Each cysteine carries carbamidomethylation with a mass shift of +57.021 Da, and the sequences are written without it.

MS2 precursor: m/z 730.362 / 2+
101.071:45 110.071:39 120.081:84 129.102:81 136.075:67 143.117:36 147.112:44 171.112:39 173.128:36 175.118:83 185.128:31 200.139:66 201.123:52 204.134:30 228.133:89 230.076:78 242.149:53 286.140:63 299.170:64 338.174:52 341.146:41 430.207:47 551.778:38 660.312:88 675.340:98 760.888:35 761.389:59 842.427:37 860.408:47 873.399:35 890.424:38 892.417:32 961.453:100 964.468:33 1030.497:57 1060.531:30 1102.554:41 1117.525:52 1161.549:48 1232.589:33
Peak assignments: 110.071 imm H, 175.118 y1+, 200.139 a2+, 228.133 b2+, 299.170 b3+, 430.207 b4+, 842.427 y8+, 873.399 b9-H2O+, 1030.497 y10+, 1161.549 y11+, 1232.589 y12+
Potential peptides:
* NLAMSTAMAVTHGR	strong
Chemical formula: C59H102N20O19S2
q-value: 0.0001
Precursor neutral mass: 1458.709 Da
Order taken from the database: N1-L2, S5-T6, A7-G13

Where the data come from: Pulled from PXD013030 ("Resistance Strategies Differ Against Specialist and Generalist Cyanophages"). The sample: organism: Synechococcus; treatment: cyanophage infection. The peptides result from digestion with trypsin. Mass spectrometer: Q Exactive. Fragmentation method: HCD.